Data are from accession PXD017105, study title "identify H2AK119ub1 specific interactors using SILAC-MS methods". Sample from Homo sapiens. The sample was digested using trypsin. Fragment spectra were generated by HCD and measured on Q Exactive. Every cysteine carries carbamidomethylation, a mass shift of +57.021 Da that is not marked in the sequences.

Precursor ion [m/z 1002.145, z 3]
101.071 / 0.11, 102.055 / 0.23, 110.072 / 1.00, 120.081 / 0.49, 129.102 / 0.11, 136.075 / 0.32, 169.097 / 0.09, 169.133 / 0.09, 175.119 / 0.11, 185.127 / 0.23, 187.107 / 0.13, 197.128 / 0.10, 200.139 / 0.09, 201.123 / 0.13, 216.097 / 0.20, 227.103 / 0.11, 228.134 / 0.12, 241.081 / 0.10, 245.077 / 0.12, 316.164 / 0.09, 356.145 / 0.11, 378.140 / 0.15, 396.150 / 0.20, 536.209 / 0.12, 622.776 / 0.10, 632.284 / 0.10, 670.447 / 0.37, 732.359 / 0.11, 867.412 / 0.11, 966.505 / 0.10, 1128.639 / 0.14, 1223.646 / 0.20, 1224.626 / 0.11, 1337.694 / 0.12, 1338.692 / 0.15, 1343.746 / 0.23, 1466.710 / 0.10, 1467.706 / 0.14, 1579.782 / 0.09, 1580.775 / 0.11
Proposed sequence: EEHSAVNMNLHYLENGTVMLNFIYR[+10.0083]
Est. probability: 0.90
Modifications: a heavy SILAC label on R25
Molecular formula: C126[13C]6H200N32[15N]4O40S2
Calculated mass: 3003.4247 Da
Explained intensity: 60%
Backbone bonds with an ion: 6 of 24
Measured neutral mass: 3003.413 Da
Explained peaks: 102.06 a(1) | 110.07 H immonium | 120.08 F immonium | 136.08 Y immonium | 185.13 y(1) | 200.14 int(NL-CO) | 201.12 int(TV) | 228.13 int(NL) | 241.08 b(2)-H2O | 378.14 b(3)-H2O | 396.15 b(3) | 536.21 b(5)-H2O | 622.78 b(11)-H2O(2+) | 966.51 y(7) | 1223.65 y(10) | 1337.69 y(11) | 1338.69 y(11)+i | 1466.71 y(12) | 1467.71 y(12)+i